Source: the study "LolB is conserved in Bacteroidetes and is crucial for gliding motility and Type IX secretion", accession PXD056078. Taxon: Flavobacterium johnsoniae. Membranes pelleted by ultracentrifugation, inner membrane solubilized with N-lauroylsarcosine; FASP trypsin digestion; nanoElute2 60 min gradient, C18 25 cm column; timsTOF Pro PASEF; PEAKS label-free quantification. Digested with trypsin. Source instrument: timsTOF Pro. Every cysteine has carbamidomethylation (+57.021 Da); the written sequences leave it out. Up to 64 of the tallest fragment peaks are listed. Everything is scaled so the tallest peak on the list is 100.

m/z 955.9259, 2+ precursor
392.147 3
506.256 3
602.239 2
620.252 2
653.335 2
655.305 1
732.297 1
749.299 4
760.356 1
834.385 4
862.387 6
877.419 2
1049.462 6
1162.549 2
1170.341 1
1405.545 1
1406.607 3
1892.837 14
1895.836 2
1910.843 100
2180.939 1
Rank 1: EDFLDEIGDSHFSSNAK, 99%
Calculated monoisotopic mass: 1909.8330 Da
Precursor mass error: +2.2 ppm
Intensity explained: 87%
Specificity: one end was not made by the enzyme
Peak labels: {"b3": 392.147, "y5": 506.256, "b5-H2O": 602.239, "b5": 620.252, "y6": 653.335, "b6": 749.299, "y14^2": 760.356, "a7": 834.385, "b7": 862.387, "y8": 877.419, "y10": 1049.462, "y11": 1162.549, "y13": 1406.607, "parent": 1910.843}